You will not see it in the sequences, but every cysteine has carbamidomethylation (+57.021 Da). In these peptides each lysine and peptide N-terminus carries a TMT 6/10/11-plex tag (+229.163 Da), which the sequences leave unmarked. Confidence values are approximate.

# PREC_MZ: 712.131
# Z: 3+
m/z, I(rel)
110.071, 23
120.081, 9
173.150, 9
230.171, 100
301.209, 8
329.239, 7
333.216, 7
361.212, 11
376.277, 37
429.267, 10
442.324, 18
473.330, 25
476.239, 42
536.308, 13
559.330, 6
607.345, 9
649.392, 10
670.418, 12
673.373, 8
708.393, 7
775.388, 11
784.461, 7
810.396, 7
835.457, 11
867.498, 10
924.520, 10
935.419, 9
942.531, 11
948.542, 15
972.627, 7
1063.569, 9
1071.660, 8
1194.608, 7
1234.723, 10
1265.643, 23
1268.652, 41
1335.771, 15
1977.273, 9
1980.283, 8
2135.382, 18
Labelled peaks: 230.171 tag ion; 376.277 y1
Proposed peptides:
- KMKEALLSIGK 0.60
- something else 0.40

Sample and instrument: Organism of origin: Homo sapiens. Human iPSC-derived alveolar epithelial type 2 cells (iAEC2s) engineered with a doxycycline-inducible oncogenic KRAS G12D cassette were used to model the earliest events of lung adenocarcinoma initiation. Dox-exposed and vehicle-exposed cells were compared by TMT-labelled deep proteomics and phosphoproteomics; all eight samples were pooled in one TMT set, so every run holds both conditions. Conditions of this sample: strain: iPSC line with NKX2-1 GFP and SFTPC tdTomato reporters; material: iPSC-derived alveolar epithelial type 2 cells; genotype: doxycycline-inducible KRAS G12D in AAVS1; extract: whole proteome; tmt mix: doxycycline vs vehicle. The proteins were cleaved with trypsin. Source instrument: Q Exactive HF-X. Fragments with a clear isotope pattern were recalculated as singly charged ions.